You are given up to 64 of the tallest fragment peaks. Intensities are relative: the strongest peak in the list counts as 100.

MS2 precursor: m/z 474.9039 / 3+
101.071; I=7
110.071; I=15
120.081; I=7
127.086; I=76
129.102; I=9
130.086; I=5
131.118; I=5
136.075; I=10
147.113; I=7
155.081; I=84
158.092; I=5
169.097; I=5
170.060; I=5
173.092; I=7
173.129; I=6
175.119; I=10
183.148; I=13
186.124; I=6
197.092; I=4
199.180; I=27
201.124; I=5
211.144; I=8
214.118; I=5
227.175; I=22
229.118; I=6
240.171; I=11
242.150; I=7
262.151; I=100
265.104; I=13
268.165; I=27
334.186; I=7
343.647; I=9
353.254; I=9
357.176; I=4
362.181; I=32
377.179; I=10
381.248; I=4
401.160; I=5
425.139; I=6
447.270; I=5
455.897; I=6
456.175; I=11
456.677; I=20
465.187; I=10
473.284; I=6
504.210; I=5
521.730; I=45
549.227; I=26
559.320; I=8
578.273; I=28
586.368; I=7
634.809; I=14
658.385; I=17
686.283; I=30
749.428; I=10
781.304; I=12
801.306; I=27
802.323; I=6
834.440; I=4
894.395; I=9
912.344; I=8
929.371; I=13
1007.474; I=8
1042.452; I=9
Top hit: GPLLLQDHGDDSR
Probability: 0.85
Competing matches: GPILLQDHGDDSR, probability 0.15
The sequence fits with Ile and with Leu.
Molecular formula: C59H95N19O22 | Calculated monoisotopic mass: 1421.6899 Da | Matched intensity: 73% | Neutral mass: 1421.690 Da | Residues the ladder does not order: G9-D10
Annotated peaks for the leading candidate:
175.12,y1
262.15,y2
377.18,y3
549.23,y5
686.28,y6
343.65,y6(2+)
801.31,y7
401.16,y7(2+)
929.37,y8
465.19,y8(2+)
1042.45,y9
521.73,y9(2+)
578.27,y10(2+)
634.81,y11(2+)
455.90,y12(3+)
155.08,b2
268.17,b3
381.25,b4
158.09,y1-NH3
912.34,y8-NH3
456.68,y8-NH3(2+)
127.09,a2
240.17,a3
353.25,a4
183.15,PL-CO internal
199.18,LL-CO internal
211.14,PL internal
227.18,LL internal
242.15,LQ internal
357.18,LQD internal
425.14,DHGD internal
101.07,immonium Q
110.07,immonium H

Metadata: Material from Maribacter sp. MAR_2009_72 was analysed. Sample details: strain: MAR_2009_72 (DSM 29384); material: cells; medium: HaHa_100V with 0.3 g/L casamino acids; treatment: galactose; dose: 2 g/L; time: harvest at OD600 0.25. Protein cleavage by trypsin. Tandem mass spectra were obtained on Q Exactive HF by means of HCD fragmentation.